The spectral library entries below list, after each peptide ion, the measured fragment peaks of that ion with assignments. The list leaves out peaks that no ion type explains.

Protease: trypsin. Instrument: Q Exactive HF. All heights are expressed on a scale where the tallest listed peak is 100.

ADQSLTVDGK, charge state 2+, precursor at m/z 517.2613
129.102 [100] <y(1)-H2O>
130.086 [22] <y(1)-NH3>
147.113 [27] <y(1)>
159.077 [23] <a(2)>
169.062 [5] <b(2)-H2O>
186.124 [16] <y(2)-H2O>
187.071 [18] <b(2)>
187.108 [9] <y(2)-NH3>
204.134 [59] <y(2)>
301.152 [5] <y(3)-H2O>
316.151 [7] <internal TVD>
319.161 [47] <y(3)>
418.228 [25] <y(4)>
519.277 [37] <y(5)>
632.364 [17] <y(6)>
719.394 [21] <y(7)>
830.428 [10] <y(8)-NH3>
Estimated probability: 0.99

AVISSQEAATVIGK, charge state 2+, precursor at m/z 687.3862
129.103 [100] <y(1)-H2O>
130.086 [12] <y(1)-NH3>
143.118 [78] <a(2)>
147.113 [19] <y(1)>
171.113 [66] <b(2)>
186.125 [17] <y(2)-H2O>
187.109 [12] <y(2)-NH3>
204.134 [40] <y(2)>
284.197 [15] <b(3)>
317.218 [31] <y(3)>
329.145 [9] <internal QEA>
416.287 [14] <y(4)>
517.338 [22] <y(5)>
588.375 [12] <y(6)>
659.411 [14] <y(7)>
788.449 [20] <y(8)>
1090.570 [19] <y(11)>
Estimated probability: 0.99